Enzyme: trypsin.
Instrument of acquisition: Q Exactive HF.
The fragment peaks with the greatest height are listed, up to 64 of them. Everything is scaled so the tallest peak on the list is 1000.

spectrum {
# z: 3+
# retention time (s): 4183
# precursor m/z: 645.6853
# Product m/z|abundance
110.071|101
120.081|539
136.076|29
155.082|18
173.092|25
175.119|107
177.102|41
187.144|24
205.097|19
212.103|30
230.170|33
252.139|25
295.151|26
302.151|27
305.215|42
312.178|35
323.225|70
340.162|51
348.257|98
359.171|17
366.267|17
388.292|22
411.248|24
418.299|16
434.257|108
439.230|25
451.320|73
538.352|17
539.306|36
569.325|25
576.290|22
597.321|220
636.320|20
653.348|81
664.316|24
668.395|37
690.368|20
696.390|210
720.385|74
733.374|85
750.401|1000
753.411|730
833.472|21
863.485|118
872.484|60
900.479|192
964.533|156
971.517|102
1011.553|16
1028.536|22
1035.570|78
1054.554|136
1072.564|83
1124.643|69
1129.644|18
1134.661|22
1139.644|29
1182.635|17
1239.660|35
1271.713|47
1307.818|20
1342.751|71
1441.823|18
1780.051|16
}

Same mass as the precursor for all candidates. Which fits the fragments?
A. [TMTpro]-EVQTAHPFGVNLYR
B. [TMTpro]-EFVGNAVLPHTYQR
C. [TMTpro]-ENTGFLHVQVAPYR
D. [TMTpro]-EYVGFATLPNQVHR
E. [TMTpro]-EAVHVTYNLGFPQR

D ([TMTpro]-EYVGFATLPNQVHR). b and y ions matched in the spectrum: 3 for A, 3 for B, 2 for C, 18 for D and 2 for E.

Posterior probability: 99%
Assignments: y6 750.40 | b4 753.41 | Imm-F 120.08 | b2 597.32 | b3 696.39 | b5 900.48 | y8 964.53 | b7-18 1054.55 | y7 863.49 | b1 434.26 | y1 175.12 | b6 971.52 | Imm-H 110.07 | y6-17 733.37 | b7 1072.56 | y5 653.35 | y9 1035.57 | a5 872.48 | internal PNQ 340.16 | cleaved tag 305.22 | internal GF-28 177.10 | a3 668.40 | y4 539.31 | y11 1239.66 | y2 312.18 | internal PN 212.10 | Imm-Y 136.08 | y2-17 295.15 | internal PNQV 439.23 | internal AT 173.09 | a2 569.33 | y3 411.25 | internal PNQVH 576.29 | y5-17 636.32 | internal GF 205.10 | internal AT-18 155.08 | y10 1182.64